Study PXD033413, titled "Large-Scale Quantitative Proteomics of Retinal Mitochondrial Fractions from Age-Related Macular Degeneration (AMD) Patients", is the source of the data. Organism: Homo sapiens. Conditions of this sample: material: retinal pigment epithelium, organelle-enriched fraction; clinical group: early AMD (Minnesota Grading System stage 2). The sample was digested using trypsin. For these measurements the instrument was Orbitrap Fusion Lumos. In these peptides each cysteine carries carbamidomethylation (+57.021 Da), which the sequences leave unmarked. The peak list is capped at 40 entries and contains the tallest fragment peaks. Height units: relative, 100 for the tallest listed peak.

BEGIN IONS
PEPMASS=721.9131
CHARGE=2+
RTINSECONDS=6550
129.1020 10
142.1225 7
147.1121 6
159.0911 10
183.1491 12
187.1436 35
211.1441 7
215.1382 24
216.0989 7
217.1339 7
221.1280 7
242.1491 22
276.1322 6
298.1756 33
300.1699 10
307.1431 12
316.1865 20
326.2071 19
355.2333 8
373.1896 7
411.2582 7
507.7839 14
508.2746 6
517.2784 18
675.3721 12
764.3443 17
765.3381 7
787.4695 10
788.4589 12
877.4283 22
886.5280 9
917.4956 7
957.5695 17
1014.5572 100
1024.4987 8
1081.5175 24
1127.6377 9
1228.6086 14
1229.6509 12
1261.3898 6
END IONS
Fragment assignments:
* 675.3721 = y7
* 788.4589 = y8 +I
* 917.4956 = y9 +E
* 1014.5572 = y10 +P
* 507.7839 = y10^2
* 1127.6377 = y11 +L
* 215.1382 = b2 +TL
* 316.1865 = b3 +T
* 298.1756 = b3-H2O
* 411.2582 = b4-H2O
* 187.1436 = a2
* 183.1491 = int(LP-CO)
* 211.1441 = int(LP)
* 216.0989 = int(ASG)
Possible peptides:
- TLTLPEIAASGLTR (0.90)
Mods: none | Elemental formula: C63H111N17O21 | Theoretical neutral mass: 1441.8140 Da | Precursor mass error: -1.7 ppm | Intensity explained: 50% | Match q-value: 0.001 | Organism: Homo sapiens | Observed mass: 1441.812 Da | Termini: one end was not made by the enzyme | Stretches of unproven order: T1-L2, A8-R14